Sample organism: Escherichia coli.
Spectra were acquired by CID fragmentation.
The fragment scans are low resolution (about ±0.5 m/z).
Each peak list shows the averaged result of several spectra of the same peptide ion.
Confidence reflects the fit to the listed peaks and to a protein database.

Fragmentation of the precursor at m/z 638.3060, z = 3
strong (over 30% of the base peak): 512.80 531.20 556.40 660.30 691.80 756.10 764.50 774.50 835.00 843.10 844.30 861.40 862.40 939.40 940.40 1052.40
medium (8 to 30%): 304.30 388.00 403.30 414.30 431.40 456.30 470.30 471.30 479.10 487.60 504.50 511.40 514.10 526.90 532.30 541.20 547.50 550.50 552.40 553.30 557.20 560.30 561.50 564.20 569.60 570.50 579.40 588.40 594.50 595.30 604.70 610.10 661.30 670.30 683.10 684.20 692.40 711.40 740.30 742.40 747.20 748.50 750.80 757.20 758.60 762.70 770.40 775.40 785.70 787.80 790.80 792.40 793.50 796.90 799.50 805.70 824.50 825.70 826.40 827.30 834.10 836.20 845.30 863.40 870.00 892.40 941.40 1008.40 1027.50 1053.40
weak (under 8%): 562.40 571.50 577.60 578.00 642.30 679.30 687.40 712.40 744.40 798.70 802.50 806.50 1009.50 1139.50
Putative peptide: IDPHAEEFLSNEQVER
ID confidence: 0.99
Calculated monoisotopic mass: 1911.8963 Da | Backbone bonds with an ion: 10 of 15 | From protein: Diguanylate cyclase DosC (dosC, P0AA89) | Location: 48-63 | Taxon: Escherichia coli | Order not fixed by the main ion series: I1-D2, P3-E7
Peak assignments:
* 304.30 = y2+
* 403.30 = y3+
* 470.30 = b8++
* 526.90 = b9++
* 531.20 = y4+
* 532.30 = y4+ isotope
* 561.50 = y9++ or b10-H2O++
* 642.30 = y5-H2O+
* 660.30 = y5+
* 661.30 = y5+ isotope
* 691.80 = b12++
* 756.10 = b13++
* 774.50 = y6+
* 775.40 = y6+ isotope
* 792.40 = b7+
* 793.50 = b7+ isotope
* 805.70 = b14++
* 843.10 = y14++
* 861.40 = y7+
* 862.40 = y7+ isotope
* 870.00 = b15++
* 939.40 = b8+
* 940.40 = b8+ isotope
* 1052.40 = b9+
* 1053.40 = b9+ isotope
* 1139.50 = b10+